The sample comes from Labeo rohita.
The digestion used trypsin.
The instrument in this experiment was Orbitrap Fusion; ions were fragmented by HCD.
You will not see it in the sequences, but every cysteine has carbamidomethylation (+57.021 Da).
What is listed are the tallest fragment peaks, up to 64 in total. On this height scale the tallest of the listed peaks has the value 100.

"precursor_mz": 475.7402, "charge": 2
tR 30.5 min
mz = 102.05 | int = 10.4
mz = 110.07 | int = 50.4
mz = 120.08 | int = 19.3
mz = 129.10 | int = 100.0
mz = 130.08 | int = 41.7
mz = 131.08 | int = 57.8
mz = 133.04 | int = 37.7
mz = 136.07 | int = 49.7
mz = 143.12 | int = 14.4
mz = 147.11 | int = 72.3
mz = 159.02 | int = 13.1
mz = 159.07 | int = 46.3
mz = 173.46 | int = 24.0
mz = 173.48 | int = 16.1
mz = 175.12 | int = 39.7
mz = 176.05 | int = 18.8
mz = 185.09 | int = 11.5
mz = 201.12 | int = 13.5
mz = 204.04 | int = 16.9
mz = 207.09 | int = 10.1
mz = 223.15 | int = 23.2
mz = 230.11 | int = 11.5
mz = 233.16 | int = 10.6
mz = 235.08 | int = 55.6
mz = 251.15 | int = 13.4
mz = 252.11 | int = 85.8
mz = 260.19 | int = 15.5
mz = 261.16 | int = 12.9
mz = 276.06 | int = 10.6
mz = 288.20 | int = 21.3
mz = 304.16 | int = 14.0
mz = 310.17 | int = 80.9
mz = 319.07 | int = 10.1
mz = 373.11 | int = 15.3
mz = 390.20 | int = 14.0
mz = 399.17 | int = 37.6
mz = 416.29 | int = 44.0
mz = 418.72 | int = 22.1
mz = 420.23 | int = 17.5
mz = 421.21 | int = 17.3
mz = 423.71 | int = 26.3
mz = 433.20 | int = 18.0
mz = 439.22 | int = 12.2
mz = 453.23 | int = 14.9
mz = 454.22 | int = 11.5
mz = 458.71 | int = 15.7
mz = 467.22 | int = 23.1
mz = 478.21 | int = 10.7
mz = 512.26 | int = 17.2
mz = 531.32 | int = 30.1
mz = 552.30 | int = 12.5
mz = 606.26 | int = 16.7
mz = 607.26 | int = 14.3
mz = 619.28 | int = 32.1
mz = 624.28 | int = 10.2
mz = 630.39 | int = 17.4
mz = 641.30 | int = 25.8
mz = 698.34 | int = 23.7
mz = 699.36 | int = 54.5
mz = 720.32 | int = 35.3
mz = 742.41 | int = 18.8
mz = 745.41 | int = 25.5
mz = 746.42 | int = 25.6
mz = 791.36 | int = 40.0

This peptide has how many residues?
It has 7 residues.

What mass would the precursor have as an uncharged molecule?
949.466 Da, the result of (m/z minus 1.00728) times 2.

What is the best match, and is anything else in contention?
NHFIEYK
Probability: 99%

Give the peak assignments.
immonium E at 102.05, immonium H at 110.07, immonium F at 120.08, y1-H2O at 129.10, y1-NH3 at 130.08, immonium Y at 136.07, y1 at 147.11, b2-NH3 at 235.08, b2 at 252.11, y2 at 310.17, internal FIE at 390.20, b3 at 399.17, y6++ at 418.72, y3-H2O at 421.21, y3 at 439.22, p-NH3++ at 467.22, b4 at 512.26, y4 at 552.30, b5-NH3 at 624.28, b5 at 641.30, y5 at 699.36

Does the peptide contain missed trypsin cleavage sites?
Zero missed sites.